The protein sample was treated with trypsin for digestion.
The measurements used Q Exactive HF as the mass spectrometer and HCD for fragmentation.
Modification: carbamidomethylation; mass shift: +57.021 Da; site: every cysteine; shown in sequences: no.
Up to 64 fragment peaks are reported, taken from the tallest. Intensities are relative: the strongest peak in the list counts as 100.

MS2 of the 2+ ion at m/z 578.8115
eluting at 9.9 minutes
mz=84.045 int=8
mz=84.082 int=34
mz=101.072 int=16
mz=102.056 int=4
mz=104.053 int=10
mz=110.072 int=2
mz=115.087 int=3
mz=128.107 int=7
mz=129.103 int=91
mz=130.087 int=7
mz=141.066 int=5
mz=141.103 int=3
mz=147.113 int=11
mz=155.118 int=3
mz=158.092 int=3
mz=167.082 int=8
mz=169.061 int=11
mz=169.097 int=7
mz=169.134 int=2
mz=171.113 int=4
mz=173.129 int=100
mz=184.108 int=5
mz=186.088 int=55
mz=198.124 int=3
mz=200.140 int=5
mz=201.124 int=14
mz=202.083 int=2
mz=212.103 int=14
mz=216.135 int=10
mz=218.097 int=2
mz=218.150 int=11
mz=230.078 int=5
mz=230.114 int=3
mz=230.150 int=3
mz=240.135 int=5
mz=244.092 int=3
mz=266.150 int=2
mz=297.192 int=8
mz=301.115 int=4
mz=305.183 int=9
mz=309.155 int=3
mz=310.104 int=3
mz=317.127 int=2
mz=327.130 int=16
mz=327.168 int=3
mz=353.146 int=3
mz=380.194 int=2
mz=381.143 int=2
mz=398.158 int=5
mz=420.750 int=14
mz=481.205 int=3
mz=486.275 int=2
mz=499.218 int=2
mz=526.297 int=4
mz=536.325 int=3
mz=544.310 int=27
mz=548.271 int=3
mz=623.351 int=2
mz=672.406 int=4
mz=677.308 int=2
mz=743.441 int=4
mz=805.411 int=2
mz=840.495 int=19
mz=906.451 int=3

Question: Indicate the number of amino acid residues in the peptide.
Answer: 12 amino acid residues.

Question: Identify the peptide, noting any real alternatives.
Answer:
* ANMPAKPAASAK (very strong, 99%)

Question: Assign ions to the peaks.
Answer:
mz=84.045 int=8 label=unknown
mz=84.082 int=34 label=Imm-K-NH3
mz=101.072 int=16 label=unknown
mz=102.056 int=4 label=unknown
mz=104.053 int=10 label=Imm-M
mz=110.072 int=2 label=unknown
mz=115.087 int=3 label=unknown
mz=128.107 int=7 label=unknown
mz=129.103 int=91 label=y(1)-H2O
mz=130.087 int=7 label=y(1)-NH3
mz=141.066 int=5 label=unknown
mz=141.103 int=3 label=unknown
mz=147.113 int=11 label=y(1)
mz=155.118 int=3 label=unknown
mz=158.092 int=3 label=a(2)
mz=167.082 int=8 label=unknown
mz=169.061 int=11 label=b(2)-NH3
mz=169.097 int=7 label=unknown
mz=169.134 int=2 label=unknown
mz=171.113 int=4 label=unknown
mz=173.129 int=100 label=unknown
mz=184.108 int=5 label=unknown
mz=186.088 int=55 label=b(2)
mz=198.124 int=3 label=unknown
mz=200.140 int=5 label=y(2)-H2O
mz=201.124 int=14 label=y(2)-NH3
mz=202.083 int=2 label=unknown
mz=212.103 int=14 label=int(AAS-H2O)
mz=216.135 int=10 label=unknown
mz=218.097 int=2 label=unknown
mz=218.150 int=11 label=y(2)
mz=230.078 int=5 label=unknown
mz=230.114 int=3 label=int(AAS)
mz=230.150 int=3 label=unknown
mz=240.135 int=5 label=int(PAA)
mz=244.092 int=3 label=unknown
mz=266.150 int=2 label=unknown
mz=297.192 int=8 label=int(PAK)
mz=301.115 int=4 label=unknown
mz=305.183 int=9 label=y(3)
mz=309.155 int=3 label=unknown
mz=310.104 int=3 label=unknown
mz=317.127 int=2 label=b(3)
mz=327.130 int=16 label=unknown
mz=327.168 int=3 label=int(PAAS)
mz=353.146 int=3 label=unknown
mz=380.194 int=2 label=unknown
mz=381.143 int=2 label=unknown
mz=398.158 int=5 label=unknown
mz=420.750 int=14 label=y(9)++
mz=481.205 int=3 label=unknown
mz=486.275 int=2 label=y(10)++
mz=499.218 int=2 label=unknown
mz=526.297 int=4 label=y(6)-H2O
mz=536.325 int=3 label=unknown
mz=544.310 int=27 label=y(6)
mz=548.271 int=3 label=unknown
mz=623.351 int=2 label=unknown
mz=672.406 int=4 label=y(7)
mz=677.308 int=2 label=unknown
mz=743.441 int=4 label=y(8)
mz=805.411 int=2 label=unknown
mz=840.495 int=19 label=y(9)
mz=906.451 int=3 label=unknown